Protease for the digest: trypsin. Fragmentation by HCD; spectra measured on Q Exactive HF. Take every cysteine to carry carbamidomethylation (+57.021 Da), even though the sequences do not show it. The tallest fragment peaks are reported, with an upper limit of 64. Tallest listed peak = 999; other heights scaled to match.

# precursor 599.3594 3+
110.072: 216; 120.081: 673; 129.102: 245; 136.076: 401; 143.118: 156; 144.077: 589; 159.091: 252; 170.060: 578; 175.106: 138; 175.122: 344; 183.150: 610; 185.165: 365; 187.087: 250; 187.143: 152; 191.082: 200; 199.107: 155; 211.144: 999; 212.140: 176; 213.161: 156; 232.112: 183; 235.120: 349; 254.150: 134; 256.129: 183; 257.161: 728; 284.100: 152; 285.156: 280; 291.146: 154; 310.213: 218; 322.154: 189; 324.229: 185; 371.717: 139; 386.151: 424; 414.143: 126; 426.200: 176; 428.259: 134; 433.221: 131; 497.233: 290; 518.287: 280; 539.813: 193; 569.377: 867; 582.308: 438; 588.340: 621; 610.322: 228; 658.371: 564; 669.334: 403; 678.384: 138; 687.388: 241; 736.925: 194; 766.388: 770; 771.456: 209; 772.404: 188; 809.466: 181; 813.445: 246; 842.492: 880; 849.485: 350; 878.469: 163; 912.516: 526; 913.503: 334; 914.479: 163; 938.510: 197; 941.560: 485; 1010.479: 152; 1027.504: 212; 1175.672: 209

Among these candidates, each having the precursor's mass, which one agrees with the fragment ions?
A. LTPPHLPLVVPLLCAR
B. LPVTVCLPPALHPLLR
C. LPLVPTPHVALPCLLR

Final answer: C, LPLVPTPHVALPCLLR.

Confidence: 99%
Annotation: {"y1": 175.122, "y5": 658.371, "y6": 771.456, "y7": 842.492, "y8": 941.560, "y9++": 539.813, "y10": 1175.672, "y10++": 588.340, "y12++": 687.388, "y13++": 736.925, "b2": 211.144, "b3": 324.229, "b8++": 428.259, "y12-H2O++": 678.384, "a2": 183.150, "internal PLV": 310.213, "internal PTPH": 433.221, "Imm-H": 110.072}